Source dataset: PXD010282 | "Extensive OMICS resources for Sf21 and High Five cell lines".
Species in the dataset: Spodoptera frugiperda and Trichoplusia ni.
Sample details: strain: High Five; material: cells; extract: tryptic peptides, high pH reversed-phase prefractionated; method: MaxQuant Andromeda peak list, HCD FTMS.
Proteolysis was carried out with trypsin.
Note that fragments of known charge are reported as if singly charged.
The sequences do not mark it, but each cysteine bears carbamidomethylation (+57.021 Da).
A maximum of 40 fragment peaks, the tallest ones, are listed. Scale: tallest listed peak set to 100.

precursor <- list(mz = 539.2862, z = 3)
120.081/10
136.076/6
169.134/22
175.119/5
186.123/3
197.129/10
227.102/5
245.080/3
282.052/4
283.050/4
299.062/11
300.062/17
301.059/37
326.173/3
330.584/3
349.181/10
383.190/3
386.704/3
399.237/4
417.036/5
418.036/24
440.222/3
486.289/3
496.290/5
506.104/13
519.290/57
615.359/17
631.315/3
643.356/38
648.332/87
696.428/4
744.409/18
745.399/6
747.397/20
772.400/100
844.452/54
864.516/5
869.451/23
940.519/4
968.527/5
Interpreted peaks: 175.119 is y1 | 349.181 is y3 | 519.290 is y5 | 648.332 is y6 | 747.397 is y7 | 844.452 is y8 | 399.237 is b3 | 496.290 is b4 | 643.356 is b5 | 772.400 is b6 | 386.704 is b6(2+) | 869.451 is b7 | 968.527 is b8 | 615.359 is a5 | 744.409 is a6 | 940.519 is a8 | 169.134 is int PV-CO | 197.129 is int PV | 227.102 is int EP | 326.173 is int EPV | 383.190 is int PVEG | 120.081 is imm. F
Assignment: IREPFEPVEGISSR, 0.99
PTMs: none
Bond coverage: 9 of 13
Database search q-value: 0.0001
Precursor neutral mass: 1614.837 Da
Order not shown by the fragments: I1-E3, G10-I11